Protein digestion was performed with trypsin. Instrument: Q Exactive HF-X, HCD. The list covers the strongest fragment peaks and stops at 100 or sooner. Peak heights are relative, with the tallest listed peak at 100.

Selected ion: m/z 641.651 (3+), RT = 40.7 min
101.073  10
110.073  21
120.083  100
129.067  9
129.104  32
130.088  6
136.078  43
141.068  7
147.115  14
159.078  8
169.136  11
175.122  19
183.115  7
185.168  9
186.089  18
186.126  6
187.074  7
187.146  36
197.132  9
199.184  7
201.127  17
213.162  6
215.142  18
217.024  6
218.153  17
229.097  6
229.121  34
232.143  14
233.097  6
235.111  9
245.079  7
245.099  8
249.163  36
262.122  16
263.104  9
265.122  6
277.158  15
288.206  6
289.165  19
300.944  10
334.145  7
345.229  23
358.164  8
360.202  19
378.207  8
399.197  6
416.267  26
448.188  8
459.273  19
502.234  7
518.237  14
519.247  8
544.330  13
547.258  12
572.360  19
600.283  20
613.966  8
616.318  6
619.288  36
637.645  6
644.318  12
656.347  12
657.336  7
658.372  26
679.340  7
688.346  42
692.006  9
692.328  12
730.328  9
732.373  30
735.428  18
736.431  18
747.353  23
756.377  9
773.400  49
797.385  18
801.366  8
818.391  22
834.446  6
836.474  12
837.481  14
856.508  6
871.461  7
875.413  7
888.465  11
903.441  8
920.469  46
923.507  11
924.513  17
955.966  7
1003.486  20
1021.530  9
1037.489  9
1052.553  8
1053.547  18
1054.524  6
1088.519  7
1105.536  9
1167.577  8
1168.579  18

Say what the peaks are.
175.122 y1, 288.206 y2, 345.229 y3, 416.267 y4, 544.330 y5, 658.372 y6, 773.400 y7, 920.469 y8, 600.283 b5, 747.353 b6, 818.391 b7, 875.413 b8, 502.234 b9++, 756.377 y7-NH3, 903.441 y8-NH3, 1088.519 y10-NH3, 730.328 b6-NH3, 801.366 b7-NH3, 334.145 int. DFA, 448.188 int. GQFD, 101.073 immonium Q, 120.083 immonium F

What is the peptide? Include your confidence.
KNNQDFAGQFDNQAGLR
Conf.: 0.99

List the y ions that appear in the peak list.
y1, y2, y3, y4, y5, y6, y7 and y8.

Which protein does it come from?
protein-serine/threonine phosphatase (RAK27_17170, A0AAW9JXT2, Carnobacterium maltaromaticum), residues 14 to 30.